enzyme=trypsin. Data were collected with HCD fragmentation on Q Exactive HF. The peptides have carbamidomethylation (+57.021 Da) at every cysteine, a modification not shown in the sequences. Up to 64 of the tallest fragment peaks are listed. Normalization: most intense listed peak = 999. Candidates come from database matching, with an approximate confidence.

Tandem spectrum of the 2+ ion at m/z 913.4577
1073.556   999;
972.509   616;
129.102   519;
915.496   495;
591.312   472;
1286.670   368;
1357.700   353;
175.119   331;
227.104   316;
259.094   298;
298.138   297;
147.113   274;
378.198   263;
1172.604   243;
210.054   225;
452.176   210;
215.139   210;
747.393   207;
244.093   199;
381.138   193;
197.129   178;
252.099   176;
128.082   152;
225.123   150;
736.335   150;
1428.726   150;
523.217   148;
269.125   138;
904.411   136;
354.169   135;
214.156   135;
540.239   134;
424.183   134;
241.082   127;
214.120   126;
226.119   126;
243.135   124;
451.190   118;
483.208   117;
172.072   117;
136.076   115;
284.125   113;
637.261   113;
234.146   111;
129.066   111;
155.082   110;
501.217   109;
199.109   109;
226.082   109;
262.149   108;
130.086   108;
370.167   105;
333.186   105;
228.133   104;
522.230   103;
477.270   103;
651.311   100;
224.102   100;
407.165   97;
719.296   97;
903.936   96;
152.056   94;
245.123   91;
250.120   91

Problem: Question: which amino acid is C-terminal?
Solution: The residue is lysine (K).

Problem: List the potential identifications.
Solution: NGPEAANVTGPAGVNVSGSK
Estimated confidence: confident, 99%
Other contenders: n/a

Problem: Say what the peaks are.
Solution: {"y1": 147.113, "y2": 234.146, "y4": 378.198, "y5": 477.270, "y6": 591.312, "y8": 747.393, "y10": 915.496, "y11": 972.509, "y12": 1073.556, "y13": 1172.604, "y14": 1286.670, "y15": 1357.700, "y16": 1428.726, "b2": 172.072, "b3": 269.125, "b6": 540.239, "y1-H2O": 129.102, "y1-NH3": 130.086, "b3-NH3": 252.099, "b4-NH3": 381.138, "b5-H2O": 451.190, "b5-NH3": 452.176, "b6-H2O": 522.230, "b6-NH3": 523.217, "b7-NH3": 637.261, "b8-NH3": 736.335, "int(AG)": 129.066, "int(GP)": 155.082, "int(PE-CO)": 199.109, "int(NV)": 214.120, "int(GPA)": 226.119, "int(PE)": 227.104, "int(AGV)": 228.133, "int(GPE)": 284.125, "int(PEA)": 298.138}

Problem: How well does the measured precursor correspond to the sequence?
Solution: The calculated m/z comes out at 913.4556, for an error of +2.3 ppm.